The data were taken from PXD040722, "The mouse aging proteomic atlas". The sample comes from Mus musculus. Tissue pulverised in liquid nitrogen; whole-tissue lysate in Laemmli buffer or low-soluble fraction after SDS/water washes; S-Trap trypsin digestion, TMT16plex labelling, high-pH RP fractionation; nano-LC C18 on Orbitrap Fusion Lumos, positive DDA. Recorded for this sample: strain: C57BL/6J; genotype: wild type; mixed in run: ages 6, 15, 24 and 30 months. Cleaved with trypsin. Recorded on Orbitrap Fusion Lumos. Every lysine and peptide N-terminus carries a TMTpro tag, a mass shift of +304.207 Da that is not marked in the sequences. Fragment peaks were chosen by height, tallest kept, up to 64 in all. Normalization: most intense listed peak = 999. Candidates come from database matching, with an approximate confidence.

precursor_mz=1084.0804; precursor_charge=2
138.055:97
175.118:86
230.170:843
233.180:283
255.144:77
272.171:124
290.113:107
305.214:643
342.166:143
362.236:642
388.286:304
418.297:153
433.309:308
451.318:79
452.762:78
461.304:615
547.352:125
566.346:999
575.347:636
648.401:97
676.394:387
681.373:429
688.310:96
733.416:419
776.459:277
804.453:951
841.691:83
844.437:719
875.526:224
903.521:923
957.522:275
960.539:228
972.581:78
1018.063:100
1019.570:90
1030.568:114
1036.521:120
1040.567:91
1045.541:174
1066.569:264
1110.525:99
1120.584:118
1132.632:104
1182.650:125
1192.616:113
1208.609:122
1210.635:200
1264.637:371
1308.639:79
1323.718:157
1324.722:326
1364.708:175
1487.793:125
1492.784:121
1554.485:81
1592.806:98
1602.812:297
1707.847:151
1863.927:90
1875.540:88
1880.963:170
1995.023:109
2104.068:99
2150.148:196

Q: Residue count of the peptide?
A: Peptide length = 15 residues.

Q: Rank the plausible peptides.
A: GVNTGAVGSYIYDKD (confident)

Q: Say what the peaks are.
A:
m/z 305.214: intact tag
m/z 362.236: b1
m/z 433.309: a2
m/z 461.304: b2
m/z 547.352: a3
m/z 566.346: y2
m/z 575.347: b3
m/z 648.401: a4
m/z 676.394: b4
m/z 681.373: y3
m/z 733.416: b5
m/z 776.459: a6
m/z 804.453: b6
m/z 844.437: y4
m/z 875.526: a7
m/z 903.521: b7
m/z 957.522: y5
m/z 960.539: b8
m/z 1120.584: y6
m/z 1182.650: a10
m/z 1210.635: b10
m/z 1264.637: y8
m/z 1323.718: b11
m/z 1592.806: y12

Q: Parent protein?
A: Cysteine-rich protein 2 (Crip2, Q9DCT8), residues 187 to 201.

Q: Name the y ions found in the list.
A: y2, y3, y4, y5, y6, y8 and y12.